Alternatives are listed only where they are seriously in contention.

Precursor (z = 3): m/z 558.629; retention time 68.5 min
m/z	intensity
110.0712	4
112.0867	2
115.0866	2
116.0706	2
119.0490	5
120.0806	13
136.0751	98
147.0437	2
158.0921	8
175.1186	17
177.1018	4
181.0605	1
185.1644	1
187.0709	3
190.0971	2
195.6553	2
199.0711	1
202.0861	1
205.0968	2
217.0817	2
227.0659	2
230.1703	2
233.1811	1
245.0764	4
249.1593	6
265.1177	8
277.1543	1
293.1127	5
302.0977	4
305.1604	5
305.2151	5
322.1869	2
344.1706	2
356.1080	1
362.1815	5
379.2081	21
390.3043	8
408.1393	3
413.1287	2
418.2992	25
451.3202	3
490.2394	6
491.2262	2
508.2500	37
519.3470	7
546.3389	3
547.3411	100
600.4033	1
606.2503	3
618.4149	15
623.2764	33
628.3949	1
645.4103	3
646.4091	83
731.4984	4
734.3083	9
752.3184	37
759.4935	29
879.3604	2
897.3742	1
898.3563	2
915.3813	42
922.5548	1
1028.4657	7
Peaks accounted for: 175.1186 is y1+ +R; 322.1869 is y2+ +F; 379.2081 is y3+ +G; 508.2500 is y4+ +E; 623.2764 is y5+ +D; 752.3184 is y6+ +E; 915.3813 is y7+ +Y; 1028.4657 is y8+ +L; 418.2992 is b1+ +(+304.21)-I; 547.3411 is b2+ +E; 646.4091 is b3+ +V; 759.4935 is b4+ +L; 922.5548 is b5+ +Y; 158.0921 is y1-NH3+; 305.1604 is y2-NH3+; 362.1815 is y3-NH3+; 490.2394 is y4-H2O+; 491.2262 is y4-NH3+; 606.2503 is y5-NH3+; 734.3083 is y6-H2O+; 897.3742 is y7-H2O+; 898.3563 is y7-NH3+; 628.3949 is b3-H2O+; 390.3043 is a1+; 519.3470 is a2+; 618.4149 is a3+; 731.4984 is a4+; 177.1018 is int. GF-CO; 187.0709 is int. EG; 205.0968 is int. GF; 217.0817 is int. ED-CO; 227.0659 is int. ED-H2O; 245.0764 is int. ED; 249.1593 is int. LY-CO; 265.1177 is int. YE-CO; 277.1543 is int. LY; 293.1127 is int. YE; 302.0977 is int. DEG; 408.1393 is int. YED; 112.0867 is immonium R-NH3; 120.0806 is immonium F; 136.0751 is immonium Y; 305.2151 is tag ion
What it could be: {"(+304.21)-IEVLYEDEGFR": "almost certain"}
Share of listed intensity explained: 94% | Bond coverage: 10 of 10 | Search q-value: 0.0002 | From protein: 26S proteasome non-ATPase regulatory subunit 1 (PSMD1, Q99460) | Residues: 45-55

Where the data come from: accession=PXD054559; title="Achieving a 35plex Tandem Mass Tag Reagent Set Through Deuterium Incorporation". This one is from Homo sapiens. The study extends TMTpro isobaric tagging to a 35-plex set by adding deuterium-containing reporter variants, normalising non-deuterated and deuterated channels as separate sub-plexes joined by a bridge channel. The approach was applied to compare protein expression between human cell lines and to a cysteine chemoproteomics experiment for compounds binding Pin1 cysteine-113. Sample details: material: cells. Protein cleavage by trypsin. The fragmentation method was HCD.